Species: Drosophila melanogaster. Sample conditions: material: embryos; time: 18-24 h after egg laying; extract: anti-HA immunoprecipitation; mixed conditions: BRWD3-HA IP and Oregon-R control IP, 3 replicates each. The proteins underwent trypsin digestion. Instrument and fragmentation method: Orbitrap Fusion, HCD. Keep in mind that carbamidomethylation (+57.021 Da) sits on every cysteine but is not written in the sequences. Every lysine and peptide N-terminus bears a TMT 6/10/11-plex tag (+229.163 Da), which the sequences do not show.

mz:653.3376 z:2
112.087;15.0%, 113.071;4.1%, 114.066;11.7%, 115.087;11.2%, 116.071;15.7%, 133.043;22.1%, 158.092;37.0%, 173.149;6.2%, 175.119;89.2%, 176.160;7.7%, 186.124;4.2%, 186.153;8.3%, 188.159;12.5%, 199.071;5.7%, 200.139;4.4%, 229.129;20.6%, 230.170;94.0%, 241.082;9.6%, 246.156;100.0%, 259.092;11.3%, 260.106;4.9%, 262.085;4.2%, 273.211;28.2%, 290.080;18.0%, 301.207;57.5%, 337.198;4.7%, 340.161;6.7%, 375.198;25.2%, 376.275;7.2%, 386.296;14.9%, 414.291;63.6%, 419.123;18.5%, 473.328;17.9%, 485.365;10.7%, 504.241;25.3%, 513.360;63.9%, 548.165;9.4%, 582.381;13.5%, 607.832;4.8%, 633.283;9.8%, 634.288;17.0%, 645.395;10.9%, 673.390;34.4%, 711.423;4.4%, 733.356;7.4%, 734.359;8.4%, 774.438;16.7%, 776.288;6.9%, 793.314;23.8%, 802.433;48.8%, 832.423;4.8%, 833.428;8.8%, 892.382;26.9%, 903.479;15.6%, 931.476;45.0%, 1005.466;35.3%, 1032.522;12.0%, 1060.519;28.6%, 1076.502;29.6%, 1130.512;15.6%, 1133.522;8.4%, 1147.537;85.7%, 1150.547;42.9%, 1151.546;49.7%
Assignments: 112.09 (imm R-NH3); 133.04 (imm C(cam)); 158.09 (y1-NH3); 175.12 (y1); 229.13 (y2-NH3); 230.17 (tag ion); 241.08 (internal EQ(deam)-H2O); 246.16 (y2); 259.09 (internal EQ(deam)); 260.11 (internal VC); 262.09 (internal CE-CO); 273.21 (a1); 290.08 (internal CE); 301.21 (b1); 375.20 (y3); 386.30 (a2); 414.29 (b2); 419.12 (internal CEQ(deam)); 485.37 (a3); 504.24 (y4); 513.36 (b3); 548.17 (internal CEQ(deam)E); 633.28 (y5); 645.40 (a4); 673.39 (b4); 774.44 (a5); 776.29 (y6-NH3); 793.31 (y6); 802.43 (b5); 892.38 (y7); 903.48 (a6); 931.48 (b6); 1005.47 (y8); 1032.52 (a7); 1060.52 (b7)
Proposed peptide: ALVCEQ(deam)EAR
Est. probability: 99%
Modifications: deamidation on Q6
Formula: C51[13C]4H93N14[15N]O19S
Theoretical neutral mass: 1304.6597 Da
Intensity explained: 71%